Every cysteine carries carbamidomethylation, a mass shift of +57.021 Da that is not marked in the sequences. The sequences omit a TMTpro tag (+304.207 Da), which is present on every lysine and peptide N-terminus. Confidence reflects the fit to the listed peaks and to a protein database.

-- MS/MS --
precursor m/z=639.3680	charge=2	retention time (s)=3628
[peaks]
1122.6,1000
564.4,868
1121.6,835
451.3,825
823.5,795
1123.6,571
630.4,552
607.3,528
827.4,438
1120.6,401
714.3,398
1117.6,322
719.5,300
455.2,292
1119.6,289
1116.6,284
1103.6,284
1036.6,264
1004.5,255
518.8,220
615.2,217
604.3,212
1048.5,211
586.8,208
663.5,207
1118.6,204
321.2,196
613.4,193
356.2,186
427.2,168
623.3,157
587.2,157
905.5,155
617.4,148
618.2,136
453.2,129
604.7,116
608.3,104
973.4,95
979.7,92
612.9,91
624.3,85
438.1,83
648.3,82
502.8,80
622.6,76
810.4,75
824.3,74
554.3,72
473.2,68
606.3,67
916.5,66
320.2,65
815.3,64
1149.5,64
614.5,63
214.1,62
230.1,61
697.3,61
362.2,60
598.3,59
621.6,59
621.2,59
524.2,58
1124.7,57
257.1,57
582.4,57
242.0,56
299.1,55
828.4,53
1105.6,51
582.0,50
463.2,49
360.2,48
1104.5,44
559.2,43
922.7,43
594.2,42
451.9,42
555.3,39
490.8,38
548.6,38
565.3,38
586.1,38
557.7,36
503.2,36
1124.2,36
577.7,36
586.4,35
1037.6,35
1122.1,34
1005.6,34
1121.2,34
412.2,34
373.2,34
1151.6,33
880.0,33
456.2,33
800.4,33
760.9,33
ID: GTANAWVVR
Reliability: 0.90
Alternative assignments: none
PTMs: only the fixed ones; Backbone bonds with an ion: 7 of 8; Source protein: microbial collagenase (KY5_6960, A0A291QK79); Protein positions: 312-320; Taxon: Streptomyces formicae; Stretches of unproven order: A3-N4
Fragment ions:
257.1,y2-NH3
356.2,y3-NH3
362.2,b1
373.2,y3
463.2,b2
559.2,y4
613.4,y5-NH3
614.5,y5-NH3 M+1
648.3,b4
719.5,b5
815.3,y7
905.5,b6
916.5,y8
1004.5,b7
1005.6,b7 M+1
1103.6,b8
1104.5,b8 M+1

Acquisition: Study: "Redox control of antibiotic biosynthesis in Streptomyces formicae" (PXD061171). In terms of species, the sample is from Streptomyces formicae. The study examines how the formicamycin biosynthetic gene cluster in Streptomyces formicae is regulated by its pathway-specific regulators, including the redox-sensitive MarR-family repressor ForJ. Whole-cell proteomics compared wild type with a forJ deletion mutant grown on solid medium, using TMT16plex multiplexing with high-pH reversed-phase fractionation. The sample: material: whole-cell biomass; medium: SFM agar; time: 5 days growth. Proteolytic enzyme: trypsin. The instrument was Orbitrap Eclipse, and the fragmentation method was CID. Fragment m/z values are accurate only to about 0.5.